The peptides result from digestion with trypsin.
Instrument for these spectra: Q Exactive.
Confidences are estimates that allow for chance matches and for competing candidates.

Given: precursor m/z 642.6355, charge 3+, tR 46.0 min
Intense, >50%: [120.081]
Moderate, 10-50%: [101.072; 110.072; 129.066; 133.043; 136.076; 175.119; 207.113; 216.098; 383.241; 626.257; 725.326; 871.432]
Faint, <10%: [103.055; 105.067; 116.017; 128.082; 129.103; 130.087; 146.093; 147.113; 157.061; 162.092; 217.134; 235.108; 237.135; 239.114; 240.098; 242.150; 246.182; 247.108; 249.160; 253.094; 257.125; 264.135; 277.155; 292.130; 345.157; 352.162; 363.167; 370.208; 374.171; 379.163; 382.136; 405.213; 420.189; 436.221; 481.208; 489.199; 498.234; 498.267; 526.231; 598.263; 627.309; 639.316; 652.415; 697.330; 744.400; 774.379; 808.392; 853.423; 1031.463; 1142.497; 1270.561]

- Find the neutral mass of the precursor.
  Result 1924.885 Da; calc: (m/z − 1.00728) × 3.

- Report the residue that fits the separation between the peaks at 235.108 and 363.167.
  Observed difference: 128.059. Matching residue: glutamine (Q). Residue mass: 128.059.

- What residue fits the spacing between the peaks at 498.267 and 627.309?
  The distance between the peaks is 129.042, which fits the residue mass of glutamate (E), 129.043.

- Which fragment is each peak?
  147.113 = y1; 246.182 = y2; 383.241 = y3; 498.267 = y4; 627.309 = y5; 774.379 = y6; 871.432 = y7; 436.221 = y7^2; 1031.463 = y8; 235.108 = b2; 363.167 = b3; 526.231 = b4; 639.316 = b5; 129.103 = y1-18; 130.087 = y1-17; 853.423 = y7-18; 1142.497 = y9-17; 1270.561 = y10-17; 345.157 = b3-18; 207.113 = a2; 498.234 = a4; 216.098 = int(SQ); 237.135 = int(HV); 242.150 = int(LQ); 249.160 = int(YL-28); 253.094 = int(DH); 257.125 = int(QQ); 264.135 = int(QY-28); 277.155 = int(YL); 292.130 = int(QY); 352.162 = int(DHV); 370.208 = int(LQQ); 374.171 = int(PFE); 379.163 = int(SQY); 382.136 = int(EDH); 405.213 = int(QYL); 481.208 = int(EDHV); 489.199 = int(PFED); 626.257 = int(PFEDH); 725.326 = int(PFEDHV); 101.072 = imm Q; 110.072 = imm H; 120.081 = imm F; 133.043 = imm C(cam); 136.076 = imm Y

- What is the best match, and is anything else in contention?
  - FSQYLQQC(cam)PFEDHVK (0.99)

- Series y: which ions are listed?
  y1, y2, y3, y4, y5, y6, y7 and y8.